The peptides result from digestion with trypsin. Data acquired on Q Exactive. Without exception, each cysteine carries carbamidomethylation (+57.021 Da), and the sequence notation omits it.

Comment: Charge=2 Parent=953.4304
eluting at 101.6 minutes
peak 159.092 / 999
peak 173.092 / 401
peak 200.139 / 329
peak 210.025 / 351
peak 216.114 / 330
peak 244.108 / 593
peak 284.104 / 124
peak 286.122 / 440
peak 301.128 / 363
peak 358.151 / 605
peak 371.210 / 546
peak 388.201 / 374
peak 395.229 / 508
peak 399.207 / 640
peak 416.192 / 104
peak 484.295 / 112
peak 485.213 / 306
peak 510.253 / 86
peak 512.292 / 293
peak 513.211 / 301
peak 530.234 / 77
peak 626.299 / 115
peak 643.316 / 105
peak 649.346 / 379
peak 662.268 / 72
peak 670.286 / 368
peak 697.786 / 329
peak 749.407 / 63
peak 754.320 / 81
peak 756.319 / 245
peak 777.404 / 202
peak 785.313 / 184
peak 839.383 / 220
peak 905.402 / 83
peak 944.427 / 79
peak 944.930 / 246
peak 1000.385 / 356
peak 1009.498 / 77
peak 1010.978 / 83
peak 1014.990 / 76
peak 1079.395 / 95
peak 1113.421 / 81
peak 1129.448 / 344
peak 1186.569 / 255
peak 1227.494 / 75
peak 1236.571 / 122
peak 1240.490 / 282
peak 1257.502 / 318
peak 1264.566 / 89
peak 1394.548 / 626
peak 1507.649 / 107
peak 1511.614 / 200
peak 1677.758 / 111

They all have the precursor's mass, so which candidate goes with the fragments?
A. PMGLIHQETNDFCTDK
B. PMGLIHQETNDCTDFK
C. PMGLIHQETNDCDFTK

C; PMGLIHQETNDCDFTK. Number of matched b and y ions: 17 for A, 18 for B and 20 for C.

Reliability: secure, 99%
Assignments: b(3) (286.12); a(4) (371.21); y(3) (395.23); b(4) (399.21); a(5) (484.30); y(4) (510.25); b(5) (512.29); b(6) (649.35); y(5) (670.29); y(11)++ (697.79); a(7) (749.41); y(12)++ (754.32); b(13)++ (756.32); b(7) (777.40); y(6) (785.31); y(14)++ (839.38); p-H2O++ (944.43); y(9) (1129.45); b(11) (1236.57); y(10)-NH3 (1240.49); y(10) (1257.50); y(11) (1394.55); y(12) (1507.65); b(13) (1511.61); y(14) (1677.76)